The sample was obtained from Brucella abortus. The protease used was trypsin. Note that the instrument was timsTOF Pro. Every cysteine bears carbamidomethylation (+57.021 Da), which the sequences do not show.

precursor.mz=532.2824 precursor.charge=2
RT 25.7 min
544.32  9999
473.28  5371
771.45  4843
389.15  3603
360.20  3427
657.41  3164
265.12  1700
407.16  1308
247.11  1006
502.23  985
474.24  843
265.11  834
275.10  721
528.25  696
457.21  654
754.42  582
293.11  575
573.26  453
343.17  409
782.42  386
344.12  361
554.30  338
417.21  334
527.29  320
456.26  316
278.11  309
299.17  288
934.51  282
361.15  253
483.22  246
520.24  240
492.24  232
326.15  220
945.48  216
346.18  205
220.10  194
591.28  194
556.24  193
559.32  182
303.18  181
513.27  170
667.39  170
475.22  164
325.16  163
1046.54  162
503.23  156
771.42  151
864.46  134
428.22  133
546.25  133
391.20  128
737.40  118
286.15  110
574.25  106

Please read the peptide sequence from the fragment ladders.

Converting the precursor at m/z 532.2824 (2+) to neutral mass gives 1062.550 Da.

From the C-terminus, the y series, with water plus one proton (19.018) as its origin:
y2 303.18: +284.16 = a gap consistent with Q + R
y3 360.20: +57.02 = G
y4 473.28: +113.08 = L/I
y5 544.32: +71.04 = A
y6 657.41: +113.09 = L/I
y7 771.45: +114.04 = N
y8 934.51: +163.06 = Y
Subtracting the last y ion from MH+: 129.05 = E

Take a proton (1.007) as the start and read the b series from the N-terminus:
b2 293.11: +292.10 = a gap consistent with E + Y
b3 407.16: +114.05 = N
b4 520.24: +113.08 = L/I
b5 591.28: +71.04 = A

That gives EYNLALG(284.16 Da); these steps do not settle the rest. I and L are not distinguished.

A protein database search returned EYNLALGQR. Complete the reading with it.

- QR: calculated 284.160, observed 284.16
Total: 1062.546 Da calculated, 1062.550 Da from the precursor.

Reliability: 99%
Fragment ions: 544.32 [y5], 473.28 [y4], 771.45 [y7], 389.15 [b3-H2O], 360.20 [y3], 657.41 [y6], 265.12 [a2], 407.16 [b3], 502.23 [b4-H2O], 275.10 [b2-H2O], 754.42 [y7-NH3], 293.11 [b2], 573.26 [b5-H2O], 343.17 [y3-NH3], 527.29 [y5-NH3], 456.26 [y4-NH3], 278.11 [int. YN], 299.17 [int. NLA], 934.51 [y8], 520.24 [b4], 492.24 [a4], 591.28 [b5], 303.18 [y2], 391.20 [int. YNL], 286.15 [y2-NH3], 574.25 [b5-NH3]